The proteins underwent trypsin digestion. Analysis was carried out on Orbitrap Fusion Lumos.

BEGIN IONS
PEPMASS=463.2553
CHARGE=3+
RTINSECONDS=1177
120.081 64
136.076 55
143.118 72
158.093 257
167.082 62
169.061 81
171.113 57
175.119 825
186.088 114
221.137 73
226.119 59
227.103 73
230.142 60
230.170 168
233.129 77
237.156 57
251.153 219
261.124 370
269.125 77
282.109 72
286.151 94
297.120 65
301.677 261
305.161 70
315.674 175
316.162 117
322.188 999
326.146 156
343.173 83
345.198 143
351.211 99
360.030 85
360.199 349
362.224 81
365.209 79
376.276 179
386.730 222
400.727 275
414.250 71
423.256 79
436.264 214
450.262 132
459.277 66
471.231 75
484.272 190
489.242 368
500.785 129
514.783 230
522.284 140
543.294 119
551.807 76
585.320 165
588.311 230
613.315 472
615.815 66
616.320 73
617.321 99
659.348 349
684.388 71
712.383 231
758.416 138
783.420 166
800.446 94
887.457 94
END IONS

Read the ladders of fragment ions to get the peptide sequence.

The precursor's neutral mass is 1386.744 Da, given m/z 463.2553 and charge 3+.

y ladder, read from the C-terminal end, beginning with water plus a proton (19.018):
y1 175.119: +156.101 = R
y3 360.199: +185.080 = maybe A + N, or G + Q; order not shown
y4 489.242: +129.043 = E
y5 588.311: +99.069 = V
y6 659.348: +71.037 = A
y7 758.416: +99.068 = V
y8 887.457: +129.041 = E
MH+ - last y ion: 500.29 = maybe D + R, after taking off the terminal +229.16; order not shown

Starting from a proton (1.007), the b series reads from the N-terminus:
b1 345.198: +344.191 = D with the terminal +229.16
b(n) 800.446: +455.248 = a gap, not read here

b 345.198 plus y 887.457 differs from the neutral mass plus two protons by 156.10 = R

These steps get as far as [TMT6plex]-DREVAVE{185.080}R, leaving the gaps open.

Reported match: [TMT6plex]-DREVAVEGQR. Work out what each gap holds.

185.080 = GQ (calculated 185.080)
Total: 1386.742 Da calculated, 1386.744 Da from the precursor.

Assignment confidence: 99%
Identified fragments: 175.119 = y1, 613.315 = b3-17, 489.242 = y4, 659.348 = y6, 360.199 = y3, 400.727 = b5^2+, 158.093 = y1-17, 712.383 = b4-17, 588.311 = y5, 514.783 = b7^2+, 251.153 = b2^2+, 484.272 = b2-17, 315.674 = b3^2+, 230.170 = intact tag, 783.420 = b5-17, 345.198 = b1, 522.284 = y9^2+, 758.416 = y7, 450.262 = b6^2+, 543.294 = b8^2+, 186.088 = int(GQ), 887.457 = y8, 286.151 = y2-17, 800.446 = b5, 343.173 = y3-17, 365.209 = b4^2+, 471.231 = y4-18, 143.118 = int(VA-28), 171.113 = int(VA)